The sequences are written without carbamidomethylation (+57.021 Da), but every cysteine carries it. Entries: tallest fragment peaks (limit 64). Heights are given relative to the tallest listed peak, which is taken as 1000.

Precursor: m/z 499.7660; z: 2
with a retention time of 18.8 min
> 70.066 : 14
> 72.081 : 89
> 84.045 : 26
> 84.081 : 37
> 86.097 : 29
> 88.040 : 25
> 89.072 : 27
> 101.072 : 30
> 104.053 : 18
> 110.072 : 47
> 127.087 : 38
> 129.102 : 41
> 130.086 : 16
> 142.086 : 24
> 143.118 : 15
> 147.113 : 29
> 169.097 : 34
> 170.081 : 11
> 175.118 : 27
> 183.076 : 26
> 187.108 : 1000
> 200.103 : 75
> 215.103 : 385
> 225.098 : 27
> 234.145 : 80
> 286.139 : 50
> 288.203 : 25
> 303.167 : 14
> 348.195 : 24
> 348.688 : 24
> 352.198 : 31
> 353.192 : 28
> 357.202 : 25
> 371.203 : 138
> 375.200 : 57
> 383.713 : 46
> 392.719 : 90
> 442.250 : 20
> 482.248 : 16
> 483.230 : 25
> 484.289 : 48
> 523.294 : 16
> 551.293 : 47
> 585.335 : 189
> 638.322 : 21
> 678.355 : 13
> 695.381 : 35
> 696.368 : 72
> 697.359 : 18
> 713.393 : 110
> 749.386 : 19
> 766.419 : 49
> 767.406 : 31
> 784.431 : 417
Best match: DVAQTLHSK, probability 0.99
Modifications: none
Molecular formula: C42H71N13O15
Precursor mass error: -1.8 ppm
Matched intensity: 87%
Source protein: Pyruvate kinase (pyk, A0A3G8M4A2)
Location: 364-372
Neutral mass: 997.517 Da
Stretches of unproven order: none
Ion assignments: 187.108 is a2; 784.431 is y7; 215.103 is b2; 585.335 is y5; 371.203 is y3; 713.393 is y6; 392.719 is y7^2; 72.081 is immonium V; 234.145 is y2; 200.103 is internal AQ; 696.368 is y6-17; 286.139 is b3; 766.419 is y7-18; 484.289 is y4; 110.072 is immonium H; 383.713 is y7-18^2; 129.102 is y1-18; 84.081 is immonium K-17; 695.381 is y6-18; 767.406 is y7-17; 352.198 is internal TLH; 101.072 is immonium Q; 86.097 is immonium L/I; 147.113 is y1; 353.192 is y3-18; 225.098 is internal HS; 84.045 is immonium Q-17; 88.040 is a1; 357.202 is y6^2; 348.688 is y6-17^2; 348.195 is y6-18^2; 442.250 is y8^2; 130.086 is y1-17

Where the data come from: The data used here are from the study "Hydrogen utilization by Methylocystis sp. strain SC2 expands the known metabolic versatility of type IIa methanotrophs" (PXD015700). The material is from Methylocystis hydrogenophila. Sample conditions: strain: SC2; material: cells. enzyme=trypsin. Run on Q Exactive.